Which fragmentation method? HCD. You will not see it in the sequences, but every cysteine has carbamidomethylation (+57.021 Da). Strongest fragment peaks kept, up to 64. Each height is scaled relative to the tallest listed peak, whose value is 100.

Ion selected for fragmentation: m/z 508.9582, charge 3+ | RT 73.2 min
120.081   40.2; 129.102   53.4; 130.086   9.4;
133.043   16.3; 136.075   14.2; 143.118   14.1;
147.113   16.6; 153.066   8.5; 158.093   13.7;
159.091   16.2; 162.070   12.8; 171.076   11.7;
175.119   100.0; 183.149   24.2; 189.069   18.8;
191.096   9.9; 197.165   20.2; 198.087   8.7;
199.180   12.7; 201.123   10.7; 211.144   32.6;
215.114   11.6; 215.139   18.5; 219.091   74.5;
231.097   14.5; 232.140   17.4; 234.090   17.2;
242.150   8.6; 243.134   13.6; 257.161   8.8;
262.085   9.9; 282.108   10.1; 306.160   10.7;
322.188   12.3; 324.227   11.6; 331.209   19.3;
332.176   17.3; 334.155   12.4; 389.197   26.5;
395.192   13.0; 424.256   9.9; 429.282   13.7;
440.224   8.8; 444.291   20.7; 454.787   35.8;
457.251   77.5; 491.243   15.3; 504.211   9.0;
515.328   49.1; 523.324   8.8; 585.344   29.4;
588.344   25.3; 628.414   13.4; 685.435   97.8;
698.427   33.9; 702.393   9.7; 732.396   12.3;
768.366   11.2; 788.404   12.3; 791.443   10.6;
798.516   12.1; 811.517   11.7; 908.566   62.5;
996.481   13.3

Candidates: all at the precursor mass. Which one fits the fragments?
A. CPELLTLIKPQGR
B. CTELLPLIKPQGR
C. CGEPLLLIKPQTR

(B)
Matched ions (b and y): 6 for A, 10 for B and 1 for C.

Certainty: 0.99
Fragment annotation: y1+ = 175.119, y4+ = 457.251, y8+ = 908.566, y8++ = 454.787, y6+ = 698.427, y5+ = 585.344, y2+ = 232.140, a2+ = 234.090, a1+ = 133.043, y1-NH3+ = 158.093, y7+ = 811.517, internal LLP = 324.227, y2-NH3+ = 215.114, b2+ = 262.085, b4+ = 504.211, y4-NH3+ = 440.224